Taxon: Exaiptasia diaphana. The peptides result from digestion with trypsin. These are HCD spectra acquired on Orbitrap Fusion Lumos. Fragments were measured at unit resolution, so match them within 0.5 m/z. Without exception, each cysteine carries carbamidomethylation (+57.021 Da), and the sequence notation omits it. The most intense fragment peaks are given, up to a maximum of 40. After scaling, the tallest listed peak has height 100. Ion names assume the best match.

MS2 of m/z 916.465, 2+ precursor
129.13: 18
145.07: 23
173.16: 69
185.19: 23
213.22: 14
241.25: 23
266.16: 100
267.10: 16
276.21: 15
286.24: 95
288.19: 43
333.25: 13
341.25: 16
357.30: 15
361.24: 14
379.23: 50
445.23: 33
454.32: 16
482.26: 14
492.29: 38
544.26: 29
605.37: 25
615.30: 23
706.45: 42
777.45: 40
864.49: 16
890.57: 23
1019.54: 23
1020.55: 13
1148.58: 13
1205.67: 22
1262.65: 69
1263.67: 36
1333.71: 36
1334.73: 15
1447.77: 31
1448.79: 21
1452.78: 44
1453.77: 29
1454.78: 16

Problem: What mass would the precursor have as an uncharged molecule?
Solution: Mass (neutral) 1830.915 Da, computed as (m/z − 1.00728) × 2.

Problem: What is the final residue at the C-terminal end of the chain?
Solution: K (lysine).

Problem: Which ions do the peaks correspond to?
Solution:
| m/z | ion |
|---|---|
| 129.13 | y1-H2O+ |
| 145.07 | a2+ |
| 173.16 | b2+ |
| 276.21 | y2+ |
| 286.24 | b3+ |
| 357.30 | a4+ |
| 482.26 | b5-NH3+ |
| 492.29 | y4+ |
| 605.37 | y5+ |
| 706.45 | y6+ |
| 777.45 | y7+ |
| 890.57 | y8+ |
| 1019.54 | y9+ |
| 1020.55 | y9+ 13C |
| 1148.58 | y10+ |
| 1205.67 | y11+ |
| 1262.65 | y12+ |
| 1263.67 | y12+ 13C |
| 1333.71 | y13+ |
| 1334.73 | y13+ 13C |
| 1447.77 | y14+ |
| 1448.79 | y14+ 13C |

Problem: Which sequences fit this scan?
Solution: TALVNAGGEELATLSEEK
Reliability: very strong

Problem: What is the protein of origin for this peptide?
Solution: Lamin (A0A913XHC1), residues 528 to 545.

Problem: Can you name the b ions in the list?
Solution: b2 and b3.

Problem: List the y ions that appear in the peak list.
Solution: y2, y4, y5, y6, y7, y8, y9, y10, y11, y12, y13 and y14.

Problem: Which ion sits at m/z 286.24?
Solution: m/z 286.24 = b3+; the first 3 residues (TAL), charge 1+.